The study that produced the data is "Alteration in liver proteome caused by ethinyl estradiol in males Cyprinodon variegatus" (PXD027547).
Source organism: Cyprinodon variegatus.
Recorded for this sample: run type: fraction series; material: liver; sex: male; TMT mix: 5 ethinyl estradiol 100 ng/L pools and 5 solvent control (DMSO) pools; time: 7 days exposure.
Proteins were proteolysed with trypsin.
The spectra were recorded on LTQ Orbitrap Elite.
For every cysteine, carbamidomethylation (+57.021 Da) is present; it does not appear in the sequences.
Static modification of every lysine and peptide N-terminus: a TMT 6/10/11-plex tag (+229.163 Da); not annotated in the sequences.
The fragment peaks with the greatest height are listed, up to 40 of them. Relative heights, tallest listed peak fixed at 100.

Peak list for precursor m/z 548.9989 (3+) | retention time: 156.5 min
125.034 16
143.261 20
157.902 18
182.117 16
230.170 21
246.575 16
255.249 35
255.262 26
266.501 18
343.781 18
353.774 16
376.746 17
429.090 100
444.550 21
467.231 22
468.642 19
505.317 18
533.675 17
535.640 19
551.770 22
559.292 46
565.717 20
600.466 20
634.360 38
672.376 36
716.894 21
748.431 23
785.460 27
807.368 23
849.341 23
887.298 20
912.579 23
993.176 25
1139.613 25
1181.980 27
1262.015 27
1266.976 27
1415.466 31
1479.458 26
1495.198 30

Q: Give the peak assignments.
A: 505.317 -> y_2, 634.360 -> y_3, 559.292 -> b_3, 672.376 -> b_4, 785.460 -> b_5, 230.170 -> cleaved tag

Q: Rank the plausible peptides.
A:
1. VDDLLLIEEK, probability 0.99

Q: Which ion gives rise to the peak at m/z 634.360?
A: For m/z 634.360, the assignment is y_3: the last 3 residues (EEK), charge 1+.

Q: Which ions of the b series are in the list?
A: b3, b4 and b5.

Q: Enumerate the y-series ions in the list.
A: y2 and y3.